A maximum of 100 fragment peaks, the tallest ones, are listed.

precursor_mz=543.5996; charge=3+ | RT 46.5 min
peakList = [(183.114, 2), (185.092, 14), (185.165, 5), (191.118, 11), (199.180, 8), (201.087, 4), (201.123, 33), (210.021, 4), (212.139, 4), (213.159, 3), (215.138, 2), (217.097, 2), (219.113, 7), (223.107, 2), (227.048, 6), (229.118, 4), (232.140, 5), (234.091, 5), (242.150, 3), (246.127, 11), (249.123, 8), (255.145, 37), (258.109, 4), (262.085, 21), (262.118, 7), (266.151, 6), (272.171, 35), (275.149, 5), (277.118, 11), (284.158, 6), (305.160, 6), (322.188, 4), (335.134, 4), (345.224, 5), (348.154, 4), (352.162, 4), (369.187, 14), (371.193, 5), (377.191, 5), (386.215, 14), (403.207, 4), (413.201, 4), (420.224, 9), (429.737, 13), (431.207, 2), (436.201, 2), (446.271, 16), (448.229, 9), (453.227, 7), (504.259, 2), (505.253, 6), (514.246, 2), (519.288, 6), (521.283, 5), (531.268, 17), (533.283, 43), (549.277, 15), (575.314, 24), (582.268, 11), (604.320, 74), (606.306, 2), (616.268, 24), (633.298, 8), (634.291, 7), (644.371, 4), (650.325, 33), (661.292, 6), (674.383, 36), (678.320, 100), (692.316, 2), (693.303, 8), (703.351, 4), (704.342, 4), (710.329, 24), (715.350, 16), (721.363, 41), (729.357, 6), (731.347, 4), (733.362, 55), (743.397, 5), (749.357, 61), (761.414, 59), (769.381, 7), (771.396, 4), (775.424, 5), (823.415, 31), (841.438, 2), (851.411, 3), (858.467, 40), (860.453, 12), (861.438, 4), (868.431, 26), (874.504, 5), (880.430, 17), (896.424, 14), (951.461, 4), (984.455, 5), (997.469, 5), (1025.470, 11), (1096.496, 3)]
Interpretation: RYGATEAFEAFNPR
P(correct): 99%
Next best: none in contention
Mods: none; Elemental formula: C73H105N21O22; Precursor error: +1.6 ppm; Intensity explained: 54%; Bond coverage: 10 of 13; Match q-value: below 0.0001; Source protein: Cilia- and flagella-associated protein 61 N-terminal domain-containing protein (LMXM_26_0650, E9AY44); Species: Leishmania mexicana; Order not fixed by the main ion series: R1-G3, P13-R14
Interpreted peaks: 191.12 internal AF-CO, 201.09 internal EA, 219.11 internal AF, 249.12 internal FE-CO, 255.15 y2-NH3, 262.12 internal FN, 272.17 y2, 277.12 internal FE, 348.15 internal EAF, 369.19 y3-NH3, 377.19 b3, 386.22 y3, 431.21 b4-NH3, 448.23 b4, 521.28 a5, 531.27 b5-H2O, 533.28 y4, 549.28 b5, 604.32 y5, 650.33 a6, 661.29 b6-NH3, 678.32 b6, 715.35 y6-H2O, 721.36 a7, 731.35 b7-H2O, 733.36 y6, 749.36 b7, 868.43 a8, 880.43 y7, 896.42 b8, 951.46 y8, 997.47 a9, 1025.47 b9, 1096.50 b10
Probably co-isolated: DLPSVETLGR, 2+, precursor 543.79. Ions: 229.12 b2, 232.14 y2, 345.22 y3, 413.20 b4, 446.27 y4, 575.31 y5, 674.38 y6, 761.41 y7, 858.47 y8

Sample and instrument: The sample material stems from Leishmania mexicana MHOM/GT/2001/U1103. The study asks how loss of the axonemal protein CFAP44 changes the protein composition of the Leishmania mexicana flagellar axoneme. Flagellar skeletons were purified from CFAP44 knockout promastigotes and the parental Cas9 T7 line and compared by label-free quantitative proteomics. Recorded for this sample: strain: MHOM/GT/2001/U1103 Cas9 T7; material: flagellar skeletons (axonemes) of promastigotes; genotype: parental (Cas9 T7); extract: detergent- and salt-insoluble flagellar skeleton fraction. Digested with trypsin. Instrument: Q Exactive (fragmentation by HCD).